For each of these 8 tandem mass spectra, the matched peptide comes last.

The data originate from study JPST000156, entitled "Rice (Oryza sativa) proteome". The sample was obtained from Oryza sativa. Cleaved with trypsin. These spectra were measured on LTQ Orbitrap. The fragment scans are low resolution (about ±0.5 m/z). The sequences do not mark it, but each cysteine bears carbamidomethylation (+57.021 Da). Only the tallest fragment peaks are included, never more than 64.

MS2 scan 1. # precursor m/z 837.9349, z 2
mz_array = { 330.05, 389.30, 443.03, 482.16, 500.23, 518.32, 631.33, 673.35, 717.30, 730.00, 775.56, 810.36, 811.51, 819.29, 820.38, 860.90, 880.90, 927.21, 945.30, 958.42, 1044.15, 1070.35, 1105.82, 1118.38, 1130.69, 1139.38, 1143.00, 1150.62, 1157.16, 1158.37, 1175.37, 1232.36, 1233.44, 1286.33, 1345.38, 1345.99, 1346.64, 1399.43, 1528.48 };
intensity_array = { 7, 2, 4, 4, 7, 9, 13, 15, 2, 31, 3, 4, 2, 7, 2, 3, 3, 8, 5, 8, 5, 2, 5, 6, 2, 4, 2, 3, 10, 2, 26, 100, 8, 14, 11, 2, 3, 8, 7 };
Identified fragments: y4 at 518.32, y5 +L at 631.33, y8 +DIV at 958.42, y9 +C at 1118.38, y10 +G at 1175.37, y11 +G at 1232.36, y12 +I at 1345.38, y12^2 at 673.35, b3 +SEL at 330.05, b4 +I at 443.03, b7 +GGC at 717.30, b9 +DI at 945.30, b10 +V at 1044.15, b11 +L at 1157.16, b12 +E at 1286.33, b13 +L at 1399.43, b14 +E at 1528.48, b5-18 at 482.16, b9-18 at 927.21, b11-18 at 1139.38, y6 or y13^2 at 730.00, y11+i at 1233.44
Call: SELIGGCDIVLELEK
Assignment confidence: very strong
Mods: only the fixed ones
Error: +0.4 ppm
Bond coverage: 11 of 14
Protein match: Monothiol glutaredoxin-S11 (GRXS11, Q0IWL9)
Measured neutral mass: 1673.855 Da
Stretches of unproven order: S1-L3, D8-I9

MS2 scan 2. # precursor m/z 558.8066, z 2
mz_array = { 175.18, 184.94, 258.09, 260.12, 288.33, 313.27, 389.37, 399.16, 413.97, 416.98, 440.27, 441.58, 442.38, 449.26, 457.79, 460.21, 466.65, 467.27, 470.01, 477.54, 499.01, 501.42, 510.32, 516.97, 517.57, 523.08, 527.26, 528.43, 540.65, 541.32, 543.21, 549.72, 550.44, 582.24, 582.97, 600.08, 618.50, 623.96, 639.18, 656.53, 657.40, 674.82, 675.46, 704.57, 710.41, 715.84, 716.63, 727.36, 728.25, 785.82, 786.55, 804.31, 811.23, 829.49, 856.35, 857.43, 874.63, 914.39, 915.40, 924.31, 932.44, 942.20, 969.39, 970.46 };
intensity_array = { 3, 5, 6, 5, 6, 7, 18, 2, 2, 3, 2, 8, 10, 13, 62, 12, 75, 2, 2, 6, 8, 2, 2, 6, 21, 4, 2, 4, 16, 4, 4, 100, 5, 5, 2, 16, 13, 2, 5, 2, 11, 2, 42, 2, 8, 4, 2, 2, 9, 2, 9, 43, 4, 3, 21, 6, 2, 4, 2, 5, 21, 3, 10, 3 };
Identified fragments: y1 +R at 175.18, y2 +I at 288.33, y3 +T at 389.37, y4 +A at 460.21, y5 +G at 517.57, y6 +T at 618.50, y7 +G at 675.46, y8 +E at 804.31, y9 +Q at 932.44, y9^2 at 466.65, b3 +AIQ at 313.27, b4 +E at 442.38, b7 +GTG at 657.40, b8 +A at 728.25, b9 +T at 829.49, y8-18 at 786.55, y9-18^2 at 457.79, b6-18 at 582.24, b8-18 at 710.41, prec-18^2 at 549.72
Call: AIQEGTGATIR
Assignment confidence: very strong
Mods: none
Error: +4.6 ppm
Bond coverage: 9 of 10
Protein match: Nucleic acid binding protein (OsJ_32483, A0A8J8YKK3)
Measured neutral mass: 1115.599 Da
Stretches of unproven order: A1-I2

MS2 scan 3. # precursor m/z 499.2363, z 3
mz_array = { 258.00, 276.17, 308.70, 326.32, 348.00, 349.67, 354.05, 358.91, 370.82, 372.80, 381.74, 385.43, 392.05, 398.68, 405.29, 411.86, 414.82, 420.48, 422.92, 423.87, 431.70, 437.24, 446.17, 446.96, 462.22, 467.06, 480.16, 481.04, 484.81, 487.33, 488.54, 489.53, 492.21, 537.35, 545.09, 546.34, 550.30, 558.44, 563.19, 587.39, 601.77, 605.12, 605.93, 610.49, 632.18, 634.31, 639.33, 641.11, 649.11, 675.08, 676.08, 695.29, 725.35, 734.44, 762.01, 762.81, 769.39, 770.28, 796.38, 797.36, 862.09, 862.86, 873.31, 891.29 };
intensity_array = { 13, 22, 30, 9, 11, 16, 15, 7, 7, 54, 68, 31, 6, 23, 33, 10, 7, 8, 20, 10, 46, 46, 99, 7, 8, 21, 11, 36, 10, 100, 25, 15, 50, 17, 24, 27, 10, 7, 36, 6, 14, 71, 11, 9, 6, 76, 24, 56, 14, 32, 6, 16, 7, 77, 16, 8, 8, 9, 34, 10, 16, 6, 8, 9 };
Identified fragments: y3 +EEK at 405.29, y4 +S at 492.21, y5 +L at 605.12, y6 +E at 734.44, y7^2 +Q at 431.70, b4 at 462.22, b5 +T at 563.19, b6 +A at 634.31, b7^2 +Q at 381.74, b8 +E at 891.29, b8^2 at 446.17, y5-18 at 587.39, y6-18^2 at 358.91, b8-18 at 873.31, b10-18^2 at 537.35, y2 or b2 at 276.17, b10^2 or b5-17 at 546.34, b11-18^2 or y11-18^2 at 601.77, y5+i at 605.93
Call: KM[Oxidation]DATAQELSEEK
Assignment confidence: very strong
Mods: oxidation on M2
Error: -0.1 ppm
Bond coverage: 7 of 12
Protein match: Malate dehydrogenase, cytoplasmic (Os10g0478200, Q7XDC8)
Measured neutral mass: 1494.687 Da
Stretches of unproven order: K1-A4, E11-K13

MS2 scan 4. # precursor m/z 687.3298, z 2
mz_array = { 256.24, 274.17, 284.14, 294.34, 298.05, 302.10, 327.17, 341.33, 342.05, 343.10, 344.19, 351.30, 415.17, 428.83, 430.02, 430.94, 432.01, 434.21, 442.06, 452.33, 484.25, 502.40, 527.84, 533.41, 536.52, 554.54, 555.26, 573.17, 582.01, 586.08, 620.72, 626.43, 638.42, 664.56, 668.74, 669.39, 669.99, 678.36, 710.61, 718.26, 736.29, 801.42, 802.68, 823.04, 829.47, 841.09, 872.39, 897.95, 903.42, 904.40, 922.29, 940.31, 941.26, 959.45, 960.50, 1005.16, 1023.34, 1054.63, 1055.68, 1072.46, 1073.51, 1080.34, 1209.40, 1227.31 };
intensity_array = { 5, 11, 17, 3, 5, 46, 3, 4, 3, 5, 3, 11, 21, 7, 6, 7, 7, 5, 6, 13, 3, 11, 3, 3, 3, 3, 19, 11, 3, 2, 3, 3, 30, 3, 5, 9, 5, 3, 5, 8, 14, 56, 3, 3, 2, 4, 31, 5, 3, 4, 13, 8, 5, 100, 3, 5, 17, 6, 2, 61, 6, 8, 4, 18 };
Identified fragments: y2 +FK at 294.34, y3 +G at 351.30, y4 +T at 452.33, y5 +W at 638.42, y6 +Y at 801.42, y7 +A at 872.39, y8 +S at 959.45, y9 +L at 1072.46, b2 +DW at 302.10, b3 +L at 415.17, b4 +S at 502.40, b5 +A at 573.17, b6 +Y at 736.29, b7 +W at 922.29, b8 +T at 1023.34, b9 +G at 1080.34, b10 +F at 1227.31, y4-18 at 434.21, y9-18 at 1054.63, b2-18 at 284.14, b4-18 at 484.25, b5-18 at 555.26, b6-18 at 718.26, b7-18 at 904.40, b10-18 at 1209.40, a2 at 274.17, prec-18^2 at 678.36, y8+i at 960.50, y9-18+i at 1055.68, y9+i at 1073.51
Call: DWLSAYWTGFK
Assignment confidence: very strong
Mods: none
Error: -0.1 ppm
Bond coverage: 9 of 10
Measured neutral mass: 1372.645 Da
Stretches of unproven order: D1-W2

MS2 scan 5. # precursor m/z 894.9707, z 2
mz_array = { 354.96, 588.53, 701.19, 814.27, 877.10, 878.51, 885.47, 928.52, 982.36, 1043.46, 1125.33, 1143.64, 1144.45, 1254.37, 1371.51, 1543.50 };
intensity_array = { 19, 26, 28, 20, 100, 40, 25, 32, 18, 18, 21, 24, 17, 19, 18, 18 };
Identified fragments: y6 at 701.19, y7 +I at 814.27, y8 +N at 928.52, y10 +NT at 1143.64, y12 +LD at 1371.51, y14 +GD at 1543.50, y3-18 at 354.96, y10-18 at 1125.33, prec-18^2 at 885.47, y10+i at 1144.45
Call: ASSGDLDNTNIISQILK
Assignment confidence: strong
Mods: none
Error: +0.2 ppm
Bond coverage: 6 of 16
Measured neutral mass: 1787.927 Da
Stretches of unproven order: A1-S3, G4-D5, L6-D7, N8-T9, I12-K17

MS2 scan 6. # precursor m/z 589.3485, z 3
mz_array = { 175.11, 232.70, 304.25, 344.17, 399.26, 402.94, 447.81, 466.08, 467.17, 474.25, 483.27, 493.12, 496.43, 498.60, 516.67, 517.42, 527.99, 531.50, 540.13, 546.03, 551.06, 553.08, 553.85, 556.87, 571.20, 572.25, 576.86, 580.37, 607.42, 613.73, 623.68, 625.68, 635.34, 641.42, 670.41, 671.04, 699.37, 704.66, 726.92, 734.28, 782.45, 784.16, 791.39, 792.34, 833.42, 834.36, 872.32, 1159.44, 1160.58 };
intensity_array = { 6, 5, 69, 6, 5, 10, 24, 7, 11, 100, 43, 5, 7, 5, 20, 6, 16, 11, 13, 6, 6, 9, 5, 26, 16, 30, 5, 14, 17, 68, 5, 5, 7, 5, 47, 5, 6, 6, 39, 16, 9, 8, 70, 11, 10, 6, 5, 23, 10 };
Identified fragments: y1 +R at 175.11, y8^2 at 447.81, y9^2 +A at 483.27, y10^2 +F at 556.87, y11^2 +N at 613.73, y12^2 +L at 670.41, y13^2 +L at 726.92, y14^2 +E at 791.39, y14^3 at 527.99, b5 at 540.13, b8 +NFA at 872.32, y4-17 at 496.43, y14-18^2 at 782.45
Call: ALELLNFAPLNGKPIR
Assignment confidence: very strong
Mods: none
Error: -0.8 ppm
Bond coverage: 8 of 15
Measured neutral mass: 1765.024 Da
Stretches of unproven order: A1-L2, P9-I15

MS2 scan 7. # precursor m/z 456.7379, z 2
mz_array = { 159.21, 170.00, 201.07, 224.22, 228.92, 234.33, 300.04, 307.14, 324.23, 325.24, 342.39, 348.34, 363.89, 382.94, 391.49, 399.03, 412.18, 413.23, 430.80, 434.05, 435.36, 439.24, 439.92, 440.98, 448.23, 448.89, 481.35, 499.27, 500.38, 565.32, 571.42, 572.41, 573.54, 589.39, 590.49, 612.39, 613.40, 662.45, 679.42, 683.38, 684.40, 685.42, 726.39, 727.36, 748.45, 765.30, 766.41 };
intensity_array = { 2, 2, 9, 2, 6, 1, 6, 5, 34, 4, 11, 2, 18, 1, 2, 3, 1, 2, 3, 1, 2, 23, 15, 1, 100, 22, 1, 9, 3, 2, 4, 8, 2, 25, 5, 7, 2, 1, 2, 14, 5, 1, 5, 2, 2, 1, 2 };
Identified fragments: y3 +NSK at 348.34, y5 +QL at 589.39, y6 +H at 726.39, y6^2 at 363.89, b2 +WH at 324.23, y5-18 at 571.42, y5-17 at 572.41, y5-17+i at 573.54, y5+i at 590.49, y6+i at 727.36
Call: WHQLNSK
Assignment confidence: strong
Mods: none
Error: -0.1 ppm
Bond coverage: 3 of 6
Measured neutral mass: 911.461 Da
Stretches of unproven order: Q3-L4, N5-K7

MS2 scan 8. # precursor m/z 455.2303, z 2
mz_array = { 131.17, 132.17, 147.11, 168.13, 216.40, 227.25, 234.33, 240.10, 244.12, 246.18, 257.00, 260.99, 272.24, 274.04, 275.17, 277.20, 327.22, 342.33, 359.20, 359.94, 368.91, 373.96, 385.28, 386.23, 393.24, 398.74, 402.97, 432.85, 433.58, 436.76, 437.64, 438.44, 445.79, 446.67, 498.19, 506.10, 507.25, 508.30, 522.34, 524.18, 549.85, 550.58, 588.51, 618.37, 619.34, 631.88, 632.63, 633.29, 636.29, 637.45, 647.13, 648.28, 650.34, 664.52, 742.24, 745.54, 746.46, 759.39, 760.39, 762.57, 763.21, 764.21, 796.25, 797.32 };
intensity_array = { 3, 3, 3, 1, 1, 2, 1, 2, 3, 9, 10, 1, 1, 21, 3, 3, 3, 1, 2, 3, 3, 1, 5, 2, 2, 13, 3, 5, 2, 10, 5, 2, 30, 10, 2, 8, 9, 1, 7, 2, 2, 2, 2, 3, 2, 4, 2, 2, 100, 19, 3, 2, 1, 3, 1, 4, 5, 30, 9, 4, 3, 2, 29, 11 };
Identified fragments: y1 +K at 147.11, y2 +V at 246.18, y3 +F at 393.24, y4 +N at 507.25, y5 +E at 636.29, y6 +C at 796.25, y6^2 at 398.74, b2 +LC at 274.04, b6 at 763.21, y5-18 at 618.37, b5-17 at 647.13, prec-18^2 at 445.79, y4+i at 508.30, y5+i at 637.45, y6+i at 797.32
Call: LCENFVK
Assignment confidence: strong
Mods: only the fixed ones
Error: +3.8 ppm
Bond coverage: 6 of 6
Measured neutral mass: 908.446 Da
Stretches of unproven order: none